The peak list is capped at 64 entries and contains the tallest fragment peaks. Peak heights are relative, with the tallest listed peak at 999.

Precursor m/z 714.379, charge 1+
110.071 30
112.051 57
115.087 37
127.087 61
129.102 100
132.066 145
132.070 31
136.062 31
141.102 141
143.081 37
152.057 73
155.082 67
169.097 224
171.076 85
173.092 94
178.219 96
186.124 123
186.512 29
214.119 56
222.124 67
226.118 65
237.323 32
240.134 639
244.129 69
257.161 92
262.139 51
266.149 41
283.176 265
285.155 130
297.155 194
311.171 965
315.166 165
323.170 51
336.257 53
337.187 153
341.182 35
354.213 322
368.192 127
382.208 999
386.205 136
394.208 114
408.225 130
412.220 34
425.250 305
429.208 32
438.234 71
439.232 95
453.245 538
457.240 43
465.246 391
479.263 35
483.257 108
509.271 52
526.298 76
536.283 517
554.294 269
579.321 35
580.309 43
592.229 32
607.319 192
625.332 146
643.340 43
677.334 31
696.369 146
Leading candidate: AAPAAATAA
Match probability: 55%
Runners-up: PAAATAAAA - 35%; AAPAAAATA - 10%
The fragments do not clearly separate these candidates.
Ions assigned, taking the likeliest candidate:
m/z 382.208: b5
m/z 311.171: b4
m/z 240.134: b3
m/z 453.245: b6
m/z 536.283: b7-18
m/z 354.213: a5
m/z 425.250: a6
m/z 554.294: b7
m/z 283.176: a4
m/z 169.097: int AP
m/z 607.319: b8-18
m/z 315.166: y4-18
m/z 625.332: b8
m/z 696.369: p-18
m/z 141.102: int AP-28
m/z 386.205: y5-18
m/z 483.257: int PAAATA
m/z 173.092: int AT
m/z 526.298: a7
m/z 244.129: y3-18
m/z 155.082: int AT-18
m/z 214.119: int AAA
m/z 262.139: y3
m/z 457.240: y6-18
m/z 643.340: y8
m/z 115.087: a2
m/z 143.081: b2
m/z 412.220: int PAAAT

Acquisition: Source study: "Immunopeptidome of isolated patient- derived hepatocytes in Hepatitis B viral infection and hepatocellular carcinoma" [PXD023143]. The sample is from Homo sapiens. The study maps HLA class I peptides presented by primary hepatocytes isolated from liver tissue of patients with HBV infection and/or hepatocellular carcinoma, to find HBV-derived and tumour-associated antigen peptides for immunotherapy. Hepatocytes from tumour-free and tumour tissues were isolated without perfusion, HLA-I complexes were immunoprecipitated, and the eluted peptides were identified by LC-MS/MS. Sample conditions: extract: HLA-I bound peptides (immunoprecipitation). The peptides under study were measured in the absence of a protease digestion step. Instrument = Orbitrap Fusion Lumos; fragmentation = HCD.